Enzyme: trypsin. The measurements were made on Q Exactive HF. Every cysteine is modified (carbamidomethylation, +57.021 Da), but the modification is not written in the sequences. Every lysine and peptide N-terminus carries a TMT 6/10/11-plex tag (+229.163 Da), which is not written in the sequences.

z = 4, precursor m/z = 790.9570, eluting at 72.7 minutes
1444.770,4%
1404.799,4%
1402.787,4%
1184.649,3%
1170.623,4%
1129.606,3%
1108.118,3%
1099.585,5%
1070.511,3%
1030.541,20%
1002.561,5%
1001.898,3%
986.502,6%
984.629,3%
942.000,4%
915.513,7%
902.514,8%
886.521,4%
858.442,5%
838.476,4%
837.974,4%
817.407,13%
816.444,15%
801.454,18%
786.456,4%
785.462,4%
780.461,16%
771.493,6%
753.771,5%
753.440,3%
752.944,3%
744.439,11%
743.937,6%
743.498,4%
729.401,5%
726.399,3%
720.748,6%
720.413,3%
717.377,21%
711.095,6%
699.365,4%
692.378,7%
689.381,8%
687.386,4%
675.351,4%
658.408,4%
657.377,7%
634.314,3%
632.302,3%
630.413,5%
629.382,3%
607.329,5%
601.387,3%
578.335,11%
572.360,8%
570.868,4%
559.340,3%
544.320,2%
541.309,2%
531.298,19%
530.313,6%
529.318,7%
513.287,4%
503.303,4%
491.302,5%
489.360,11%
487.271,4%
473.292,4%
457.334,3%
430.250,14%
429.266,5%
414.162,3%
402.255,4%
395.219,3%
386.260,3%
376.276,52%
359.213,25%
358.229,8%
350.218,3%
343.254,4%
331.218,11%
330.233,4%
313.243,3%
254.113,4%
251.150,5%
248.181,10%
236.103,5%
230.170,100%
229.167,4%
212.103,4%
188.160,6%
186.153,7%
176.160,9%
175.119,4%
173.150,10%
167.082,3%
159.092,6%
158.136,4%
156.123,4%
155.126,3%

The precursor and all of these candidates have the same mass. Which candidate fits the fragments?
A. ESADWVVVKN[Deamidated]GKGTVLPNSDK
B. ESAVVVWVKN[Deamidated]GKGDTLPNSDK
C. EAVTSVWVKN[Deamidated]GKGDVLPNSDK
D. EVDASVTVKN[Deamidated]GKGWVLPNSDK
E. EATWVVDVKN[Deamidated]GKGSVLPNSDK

Best fit: E

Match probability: 98%
Annotation: 159.092 W immonium, 212.103 PN internal, 230.170 cleaved tag, 331.218 a1, 359.213 b1, 376.276 y1, 395.219 y5^2, 402.255 a2, 414.162 PNSD internal, 430.250 b2, 457.334 VK internal, 473.292 y2-18, 491.302 y2, 503.303 a3, 513.287 b3-18, 530.313 KN[Deamidated]G internal, 531.298 b3, 559.340 GKGS internal, 572.360 DVK internal, 578.335 y3, 601.387 KGSV internal, 629.382 VKN[Deamidated]G internal, 675.351 y4-17, 687.386 DVKN[Deamidated] internal, 689.381 a4, 692.378 y4, 699.365 b4-18, 711.095 y14^3, 717.377 b4, 720.748 b14^3, 743.937 b9^2, 753.771 b15^3, 780.461 y11^2, 786.456 parent-18^4, 801.454 b10^2, 816.444 b5, 837.974 y12^2, 838.476 y12^2 isotope, 902.514 y6, 915.513 b6, 1030.541 b7, 1129.606 b8